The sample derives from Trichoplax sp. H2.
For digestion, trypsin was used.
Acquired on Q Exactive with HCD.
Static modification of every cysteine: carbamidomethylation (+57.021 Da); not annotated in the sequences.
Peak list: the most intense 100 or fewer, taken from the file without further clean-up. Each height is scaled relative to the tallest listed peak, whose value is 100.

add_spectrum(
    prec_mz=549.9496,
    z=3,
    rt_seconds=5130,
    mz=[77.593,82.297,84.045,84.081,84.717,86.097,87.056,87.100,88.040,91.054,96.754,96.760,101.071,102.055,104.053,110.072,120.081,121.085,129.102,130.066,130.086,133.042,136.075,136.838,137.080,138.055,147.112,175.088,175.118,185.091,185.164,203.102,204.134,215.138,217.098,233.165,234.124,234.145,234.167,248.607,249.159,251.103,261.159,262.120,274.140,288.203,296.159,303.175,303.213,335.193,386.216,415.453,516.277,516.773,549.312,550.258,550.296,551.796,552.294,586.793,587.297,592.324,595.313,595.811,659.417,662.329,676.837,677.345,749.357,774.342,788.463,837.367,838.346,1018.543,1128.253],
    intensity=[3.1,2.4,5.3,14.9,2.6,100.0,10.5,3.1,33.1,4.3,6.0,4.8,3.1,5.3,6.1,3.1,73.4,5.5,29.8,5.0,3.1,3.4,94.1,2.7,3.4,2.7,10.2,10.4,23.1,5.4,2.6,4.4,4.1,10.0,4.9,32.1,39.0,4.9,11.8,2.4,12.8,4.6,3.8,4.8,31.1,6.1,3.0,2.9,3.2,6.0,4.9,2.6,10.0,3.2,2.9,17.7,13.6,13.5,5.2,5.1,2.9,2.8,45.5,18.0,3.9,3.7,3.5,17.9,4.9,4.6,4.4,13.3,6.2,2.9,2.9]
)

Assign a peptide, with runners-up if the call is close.
[Gln->pyro-Glu]-QALYSANEEEVKKR
Certainty: firm
Other possibilities: nothing close

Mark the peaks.
a1 = 84.045; immonium K-NH3 = 84.081; immonium L/I = 86.097; immonium N = 87.056; immonium L/I M+1 = 87.100; immonium Q = 101.071; immonium E = 102.055; immonium Y = 136.075; immonium Y M+1 = 137.080; y1 = 175.118; b3 = 296.159; y2 = 303.213; y6-NH3^2 = 386.216; y8^2 = 516.277; y9^2 = 551.796; y9^2 M+1 = 552.294; y10-NH3^2 = 586.793; y10-NH3^2 M+1 = 587.297; y10^2 = 595.313; y10^2 M+1 = 595.811; y5 = 659.417; y11^2 = 676.837; y6 = 788.463

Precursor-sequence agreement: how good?
From the calculated m/z, 549.9494, an error of +0.3 ppm follows.